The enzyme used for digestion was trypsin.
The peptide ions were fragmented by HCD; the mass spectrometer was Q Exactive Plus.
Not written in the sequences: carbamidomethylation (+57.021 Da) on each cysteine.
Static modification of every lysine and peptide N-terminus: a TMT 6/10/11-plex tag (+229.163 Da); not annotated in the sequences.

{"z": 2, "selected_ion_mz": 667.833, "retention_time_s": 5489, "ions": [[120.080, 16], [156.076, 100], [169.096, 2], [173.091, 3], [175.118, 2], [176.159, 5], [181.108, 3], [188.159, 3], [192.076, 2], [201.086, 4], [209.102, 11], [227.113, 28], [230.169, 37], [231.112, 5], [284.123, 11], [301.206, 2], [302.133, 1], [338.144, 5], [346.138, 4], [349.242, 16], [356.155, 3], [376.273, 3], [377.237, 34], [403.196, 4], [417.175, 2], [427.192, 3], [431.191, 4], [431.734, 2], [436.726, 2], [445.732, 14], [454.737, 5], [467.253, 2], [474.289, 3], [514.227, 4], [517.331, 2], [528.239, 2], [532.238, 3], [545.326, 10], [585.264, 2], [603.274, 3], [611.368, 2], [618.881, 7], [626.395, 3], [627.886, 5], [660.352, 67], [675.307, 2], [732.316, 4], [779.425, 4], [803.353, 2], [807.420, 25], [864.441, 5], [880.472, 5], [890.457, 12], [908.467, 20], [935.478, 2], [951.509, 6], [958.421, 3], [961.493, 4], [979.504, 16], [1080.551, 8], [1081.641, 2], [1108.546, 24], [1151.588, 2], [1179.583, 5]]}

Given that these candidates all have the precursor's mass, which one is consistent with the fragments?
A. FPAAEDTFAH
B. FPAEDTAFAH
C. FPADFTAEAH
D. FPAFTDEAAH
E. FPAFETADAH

The answer is FPADFTAEAH, option C. Matched b and y ion counts: 10 for A, 11 for B, 17 for C, 11 for D and 10 for E.

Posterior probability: 99%
Ions assigned:
120.080  imm F
156.076  y1
169.096  internal PA
173.091  internal TA
201.086  internal AE
209.102  y2-H2O
227.113  y2
230.169  tag ion
284.123  internal PAD
302.133  internal TAE
338.144  y3-H2O
349.242  a1
356.155  y3
377.237  b1
427.192  y4
431.191  y8(2+)
474.289  b2
517.331  a3
528.239  y5
532.238  internal PADFT
545.326  b3
603.274  internal PADFTA
660.352  b4
675.307  y6
779.425  a5
807.420  b5
880.472  a6
890.457  b6-H2O
908.467  b6
951.509  a7
958.421  y9
961.493  b7-H2O
979.504  b7
1080.551  a8
1108.546  b8
1151.588  a9
1179.583  b9